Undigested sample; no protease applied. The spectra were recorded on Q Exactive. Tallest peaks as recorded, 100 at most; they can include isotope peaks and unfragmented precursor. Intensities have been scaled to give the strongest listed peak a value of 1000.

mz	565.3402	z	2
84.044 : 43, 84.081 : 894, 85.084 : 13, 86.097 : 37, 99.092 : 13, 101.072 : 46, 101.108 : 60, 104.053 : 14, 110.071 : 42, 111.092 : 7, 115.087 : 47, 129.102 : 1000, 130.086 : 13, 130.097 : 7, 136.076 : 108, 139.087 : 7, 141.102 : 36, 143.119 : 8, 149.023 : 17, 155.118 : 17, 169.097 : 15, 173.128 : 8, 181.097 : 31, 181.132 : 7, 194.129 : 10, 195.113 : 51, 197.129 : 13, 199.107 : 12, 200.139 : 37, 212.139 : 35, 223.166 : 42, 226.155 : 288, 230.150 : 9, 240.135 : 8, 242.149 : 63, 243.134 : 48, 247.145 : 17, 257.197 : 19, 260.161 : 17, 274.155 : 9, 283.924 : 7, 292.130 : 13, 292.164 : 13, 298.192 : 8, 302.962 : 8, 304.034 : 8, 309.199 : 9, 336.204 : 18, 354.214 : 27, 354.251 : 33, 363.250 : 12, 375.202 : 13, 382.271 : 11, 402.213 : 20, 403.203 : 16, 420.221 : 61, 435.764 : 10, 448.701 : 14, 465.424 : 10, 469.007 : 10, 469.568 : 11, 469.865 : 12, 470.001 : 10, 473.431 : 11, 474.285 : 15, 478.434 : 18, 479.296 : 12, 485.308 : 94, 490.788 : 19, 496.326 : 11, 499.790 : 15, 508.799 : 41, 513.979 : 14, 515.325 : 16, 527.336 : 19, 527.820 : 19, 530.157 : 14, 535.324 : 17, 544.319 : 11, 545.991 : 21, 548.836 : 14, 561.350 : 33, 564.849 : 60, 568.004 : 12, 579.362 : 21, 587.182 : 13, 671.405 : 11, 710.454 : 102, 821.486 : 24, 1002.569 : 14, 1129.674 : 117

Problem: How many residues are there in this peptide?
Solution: Number of residues: 9.

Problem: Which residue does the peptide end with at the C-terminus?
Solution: Leucine or isoleucine (L/I)

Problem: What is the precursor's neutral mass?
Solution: Mass (neutral) 1128.666 Da, computed as (m/z − 1.00728) × 2.

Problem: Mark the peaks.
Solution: 260.16 y2, 485.31 y4, 710.45 y6, 292.16 b2, 420.22 b3, 435.76 b7^2, 499.79 b8^2, 242.15 y2-18, 243.13 y2-17, 821.49 y7-17, 274.16 b2-18, 402.21 b3-18, 403.20 b3-17, 490.79 b8-18^2, 101.11 a1, 1129.67 precursor, 84.04 imm(Q-17), 84.08 imm(K-17), 86.10 imm(L/I), 101.07 imm(Q), 136.08 imm(Y), 85.08 imm(K-17) 13C

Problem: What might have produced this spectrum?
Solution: KYQPKPKQI
Reliability: 99%

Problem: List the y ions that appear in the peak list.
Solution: y2, y4 and y6.

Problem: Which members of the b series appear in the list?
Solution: b2, b3, b7 and b8.

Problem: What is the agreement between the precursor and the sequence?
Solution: The error is +0.3 ppm relative to the theoretical m/z of 565.3400.